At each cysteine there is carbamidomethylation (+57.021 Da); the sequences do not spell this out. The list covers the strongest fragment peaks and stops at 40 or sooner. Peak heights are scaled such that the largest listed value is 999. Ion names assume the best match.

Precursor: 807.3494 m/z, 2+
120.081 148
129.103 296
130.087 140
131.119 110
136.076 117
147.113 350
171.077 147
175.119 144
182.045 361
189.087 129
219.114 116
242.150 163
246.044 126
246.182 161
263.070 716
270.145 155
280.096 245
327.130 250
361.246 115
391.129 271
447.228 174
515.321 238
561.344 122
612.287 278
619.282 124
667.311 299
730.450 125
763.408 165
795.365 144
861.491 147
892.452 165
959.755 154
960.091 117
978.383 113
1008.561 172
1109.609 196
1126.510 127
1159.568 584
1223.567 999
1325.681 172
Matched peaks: y1-H2O (129.103); y1-NH3 (130.087); y1 (147.113); y2 (246.182); b2 (263.070); b3-CH4SO (327.130); b3 (391.129); y5 (561.344); y11^2+ (612.287); y12-H2O^2+ (667.311); y7 (763.408); y8 (892.452); y10 (1126.510); y11-CH4SO (1159.568); y11 (1223.567)
Suggested sequence: DM[Oxidation]QPSM[Oxidation]ESDMALVK, very high, 99%
Molecular formula: C64H108N16O26S3; Calculated monoisotopic mass: 1612.6783 Da; Explained intensity: 55%; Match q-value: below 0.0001; Protein: Microtubule-associated protein 4 (MAP4, P27816); Position in protein: 291-304; Organism: Homo sapiens; Order not shown by the fragments: D1-M2, S5-M6, S8-D9, M10-L12

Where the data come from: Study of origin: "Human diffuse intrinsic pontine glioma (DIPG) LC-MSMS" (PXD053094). The origin of the sample is Homo sapiens. Sample conditions: material: anti-Flag immunoprecipitate from whole-cell lysate; extract: Flag affinity pull-down, SDS-PAGE gel bands. Cleaved with trypsin. Data were collected with HCD fragmentation on Q Exactive HF.